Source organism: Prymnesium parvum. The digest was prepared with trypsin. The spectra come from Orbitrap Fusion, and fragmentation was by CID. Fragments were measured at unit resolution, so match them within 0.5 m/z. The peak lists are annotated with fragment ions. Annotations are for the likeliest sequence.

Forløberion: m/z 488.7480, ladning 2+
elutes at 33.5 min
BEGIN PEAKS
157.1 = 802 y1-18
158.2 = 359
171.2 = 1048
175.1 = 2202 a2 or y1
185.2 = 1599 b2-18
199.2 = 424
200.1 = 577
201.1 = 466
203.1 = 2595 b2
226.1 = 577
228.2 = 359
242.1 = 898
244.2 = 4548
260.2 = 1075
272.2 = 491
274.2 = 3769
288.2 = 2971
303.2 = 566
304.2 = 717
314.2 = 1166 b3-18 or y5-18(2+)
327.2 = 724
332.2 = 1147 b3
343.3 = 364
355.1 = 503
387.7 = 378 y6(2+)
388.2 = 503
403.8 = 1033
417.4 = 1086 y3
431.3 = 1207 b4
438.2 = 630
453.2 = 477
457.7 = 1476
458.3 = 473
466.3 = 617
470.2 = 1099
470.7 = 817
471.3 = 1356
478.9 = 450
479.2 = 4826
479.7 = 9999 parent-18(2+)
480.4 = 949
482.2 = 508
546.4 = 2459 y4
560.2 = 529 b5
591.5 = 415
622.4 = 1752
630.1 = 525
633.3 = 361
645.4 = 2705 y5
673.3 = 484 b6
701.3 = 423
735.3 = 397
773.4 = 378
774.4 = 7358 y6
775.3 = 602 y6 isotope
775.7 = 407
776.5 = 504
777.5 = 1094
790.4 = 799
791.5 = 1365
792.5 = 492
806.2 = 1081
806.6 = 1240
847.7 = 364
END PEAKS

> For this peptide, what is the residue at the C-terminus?
The residue is arginine (R).

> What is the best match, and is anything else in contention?
- TTEVELER - secure, 99%

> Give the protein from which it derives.
SURP motif domain-containing protein (AB1Y20_019295, A0AB34JRE1), residues 434 to 441.

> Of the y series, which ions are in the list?
y3, y4, y5 and y6.

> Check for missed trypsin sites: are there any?
The peptide contains none.